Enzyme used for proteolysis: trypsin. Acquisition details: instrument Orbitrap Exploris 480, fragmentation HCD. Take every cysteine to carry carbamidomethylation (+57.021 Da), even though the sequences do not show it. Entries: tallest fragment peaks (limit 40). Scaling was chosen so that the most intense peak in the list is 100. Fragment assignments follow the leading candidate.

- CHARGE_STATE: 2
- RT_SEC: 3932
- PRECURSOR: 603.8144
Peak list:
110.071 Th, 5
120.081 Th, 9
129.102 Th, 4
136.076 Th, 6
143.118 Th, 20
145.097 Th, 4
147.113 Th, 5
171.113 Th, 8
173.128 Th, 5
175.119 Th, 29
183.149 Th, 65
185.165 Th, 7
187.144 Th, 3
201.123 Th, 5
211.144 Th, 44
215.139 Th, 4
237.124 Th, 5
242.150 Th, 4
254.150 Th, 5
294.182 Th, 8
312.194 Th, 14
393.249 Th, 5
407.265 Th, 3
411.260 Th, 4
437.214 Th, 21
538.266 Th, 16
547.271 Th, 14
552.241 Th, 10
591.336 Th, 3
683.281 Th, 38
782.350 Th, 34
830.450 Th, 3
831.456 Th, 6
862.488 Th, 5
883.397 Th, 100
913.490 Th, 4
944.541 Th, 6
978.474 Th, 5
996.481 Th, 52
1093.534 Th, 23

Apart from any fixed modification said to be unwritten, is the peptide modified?
The answer is no.

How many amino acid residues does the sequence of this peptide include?
Peptide length = 10 residues.

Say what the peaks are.
y(7) = 883.397, a(2) = 183.149, y(8) = 996.481, b(2) = 211.144, y(5) = 683.281, y(6) = 782.350, y(1) = 175.119, y(9) = 1093.534, y(3) = 437.214, y(9)-H2O²⁺ = 538.266, internal PLT = 312.194, y(9)²⁺ = 547.271, y(4) = 552.241, immonium F = 120.081, internal PLT-H2O = 294.182, internal TV-CO = 173.128, internal TV = 201.123, y(8)-H2O = 978.474, internal LT = 215.139, internal PLTV = 411.260, internal LT-CO = 187.144, b(4)-H2O = 407.265

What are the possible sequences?
IPLTVMDFDR (firm)